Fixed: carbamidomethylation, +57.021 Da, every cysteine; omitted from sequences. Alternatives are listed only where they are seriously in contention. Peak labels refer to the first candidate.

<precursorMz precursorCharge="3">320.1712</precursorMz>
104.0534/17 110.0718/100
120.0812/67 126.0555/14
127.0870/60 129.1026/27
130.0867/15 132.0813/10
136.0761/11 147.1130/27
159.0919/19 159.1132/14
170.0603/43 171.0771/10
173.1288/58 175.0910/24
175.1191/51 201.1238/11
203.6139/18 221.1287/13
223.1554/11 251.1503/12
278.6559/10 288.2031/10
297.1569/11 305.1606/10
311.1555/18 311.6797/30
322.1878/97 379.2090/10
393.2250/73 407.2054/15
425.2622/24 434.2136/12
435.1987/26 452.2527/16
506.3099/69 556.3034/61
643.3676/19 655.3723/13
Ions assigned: 104.05 [imm(M)]; 110.07 [imm(H)]; 175.09 [a2]; 175.12 [y1]; 278.66 [y4 2+]; 288.20 [y2]; 425.26 [y3]; 556.30 [y4]; 655.37 [y5]
Call: AMTVMHLR
Conf.: very high
Chemical formula: C40H71N13O10S2 | Share of listed intensity explained: 27% | Cleavages seen: 5 of 7 | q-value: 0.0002 | Precursor neutral mass: 957.492 Da | Residues the ladder does not order: A1-T3

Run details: Recorded for this sample: organism: Gallus gallus; fraction: high-pH fraction 7. Proteins were digested with trypsin. MS2 spectra: HCD, acquired on Q Exactive.